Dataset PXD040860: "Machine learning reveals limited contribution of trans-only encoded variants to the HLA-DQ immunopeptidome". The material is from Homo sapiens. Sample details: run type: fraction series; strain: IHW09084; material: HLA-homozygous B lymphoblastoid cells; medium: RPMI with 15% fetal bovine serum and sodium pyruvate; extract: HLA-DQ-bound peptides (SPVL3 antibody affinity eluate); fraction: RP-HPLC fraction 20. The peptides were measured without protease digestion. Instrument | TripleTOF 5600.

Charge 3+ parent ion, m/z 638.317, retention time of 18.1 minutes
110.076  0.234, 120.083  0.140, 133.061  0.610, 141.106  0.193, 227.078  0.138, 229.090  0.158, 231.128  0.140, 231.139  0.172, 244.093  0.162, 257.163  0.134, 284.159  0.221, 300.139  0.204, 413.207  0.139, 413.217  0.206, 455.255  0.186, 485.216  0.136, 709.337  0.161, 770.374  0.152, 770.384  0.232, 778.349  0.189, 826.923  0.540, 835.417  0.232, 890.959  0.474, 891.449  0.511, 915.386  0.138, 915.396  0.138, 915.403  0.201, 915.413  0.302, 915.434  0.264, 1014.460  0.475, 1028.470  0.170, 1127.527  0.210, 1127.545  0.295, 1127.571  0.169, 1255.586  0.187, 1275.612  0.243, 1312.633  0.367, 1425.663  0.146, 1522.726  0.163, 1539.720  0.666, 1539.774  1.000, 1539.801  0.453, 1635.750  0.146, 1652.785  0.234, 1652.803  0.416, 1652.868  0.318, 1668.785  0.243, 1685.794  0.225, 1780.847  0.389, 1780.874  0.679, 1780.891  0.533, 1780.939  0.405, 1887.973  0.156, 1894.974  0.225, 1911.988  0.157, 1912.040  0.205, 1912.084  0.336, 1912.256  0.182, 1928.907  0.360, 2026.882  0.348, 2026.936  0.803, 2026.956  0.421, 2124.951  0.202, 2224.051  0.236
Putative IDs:
* INNAIVHYRDDLDLQN - likely
Neutral mass: 1911.929 Da
Peak identities: 133.061 (y1), 244.093 (y2-NH3), 413.217 (b4), 770.384 (b13²⁺), 826.923 (b14²⁺), 890.959 (b15²⁺), 891.449 (y15-H2O²⁺), 1522.726 (b13-NH3), 1539.774 (b13), 1652.868 (b14), 1668.785 (y14-NH3), 1685.794 (y14), 1780.891 (b15)